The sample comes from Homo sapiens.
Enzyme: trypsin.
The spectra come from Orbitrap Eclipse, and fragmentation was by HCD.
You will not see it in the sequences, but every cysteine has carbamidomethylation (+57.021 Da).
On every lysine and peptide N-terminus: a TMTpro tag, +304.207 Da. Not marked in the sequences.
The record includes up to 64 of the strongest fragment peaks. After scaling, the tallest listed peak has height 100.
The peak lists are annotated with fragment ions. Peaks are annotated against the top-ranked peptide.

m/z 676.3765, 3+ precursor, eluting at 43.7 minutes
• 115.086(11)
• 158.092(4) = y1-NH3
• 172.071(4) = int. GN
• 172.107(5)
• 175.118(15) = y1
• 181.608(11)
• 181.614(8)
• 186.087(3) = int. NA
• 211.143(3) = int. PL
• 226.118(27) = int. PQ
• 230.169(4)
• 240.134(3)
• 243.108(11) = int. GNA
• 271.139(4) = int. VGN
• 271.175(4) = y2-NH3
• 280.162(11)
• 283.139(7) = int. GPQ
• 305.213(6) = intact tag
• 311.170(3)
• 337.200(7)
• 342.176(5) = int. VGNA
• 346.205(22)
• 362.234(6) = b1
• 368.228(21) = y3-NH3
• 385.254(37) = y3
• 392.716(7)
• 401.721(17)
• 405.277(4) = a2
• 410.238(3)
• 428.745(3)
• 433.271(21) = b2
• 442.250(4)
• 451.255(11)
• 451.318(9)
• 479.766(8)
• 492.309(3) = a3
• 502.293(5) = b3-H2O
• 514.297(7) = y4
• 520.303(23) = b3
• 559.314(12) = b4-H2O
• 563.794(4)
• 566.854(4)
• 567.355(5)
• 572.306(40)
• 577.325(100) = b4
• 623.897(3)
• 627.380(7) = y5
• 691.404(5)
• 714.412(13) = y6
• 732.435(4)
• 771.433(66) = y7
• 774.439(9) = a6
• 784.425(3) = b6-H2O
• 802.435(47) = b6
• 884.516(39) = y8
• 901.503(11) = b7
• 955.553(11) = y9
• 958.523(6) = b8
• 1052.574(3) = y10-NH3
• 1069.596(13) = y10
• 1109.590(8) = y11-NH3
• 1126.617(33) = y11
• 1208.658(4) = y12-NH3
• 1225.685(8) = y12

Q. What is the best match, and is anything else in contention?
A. GASGPQVGNALGSLEPLR - 99%

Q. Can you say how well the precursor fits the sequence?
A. The deviation from the calculated m/z of 676.3783 is -2.7 ppm.